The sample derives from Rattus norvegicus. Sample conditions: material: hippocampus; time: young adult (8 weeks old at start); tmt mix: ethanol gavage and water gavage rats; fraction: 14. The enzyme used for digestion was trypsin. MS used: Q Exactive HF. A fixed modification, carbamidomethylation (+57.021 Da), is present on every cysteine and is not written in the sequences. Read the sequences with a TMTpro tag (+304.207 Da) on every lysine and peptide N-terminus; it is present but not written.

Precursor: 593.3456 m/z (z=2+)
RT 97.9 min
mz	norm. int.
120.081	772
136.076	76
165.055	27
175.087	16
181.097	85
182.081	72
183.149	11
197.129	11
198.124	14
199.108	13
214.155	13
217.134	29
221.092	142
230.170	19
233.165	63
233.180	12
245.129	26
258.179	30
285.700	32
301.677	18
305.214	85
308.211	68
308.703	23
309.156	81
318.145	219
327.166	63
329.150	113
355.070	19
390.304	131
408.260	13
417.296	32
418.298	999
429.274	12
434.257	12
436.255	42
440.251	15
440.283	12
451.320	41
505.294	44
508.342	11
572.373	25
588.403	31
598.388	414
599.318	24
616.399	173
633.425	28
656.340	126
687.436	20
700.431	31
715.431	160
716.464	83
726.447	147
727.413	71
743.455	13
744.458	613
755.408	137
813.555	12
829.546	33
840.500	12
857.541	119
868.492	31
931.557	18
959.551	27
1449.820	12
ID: IPTQLFY - 0.45 or IPTQIFY - 0.45
I/L variants: identical fragment masses.
Measured neutral mass: 1184.677 Da
Peak identities, assuming the first:
- b1, 418.298
- imm F, 120.081
- b4, 744.458
- b3-H2O, 598.388
- b3, 616.399
- b4-H2O, 726.447
- a1, 390.304
- b5, 857.541
- y2, 329.150
- int. PT-H2O, 181.097
- cleaved tag, 305.214
- a4, 716.464
- int. PTQ-H2O, 309.156
- imm Y, 136.076
- y1, 182.081
- int. PTQ, 327.166
- a5, 829.546
- a3, 588.403
- int. PTQL, 440.251
- int. PT, 199.108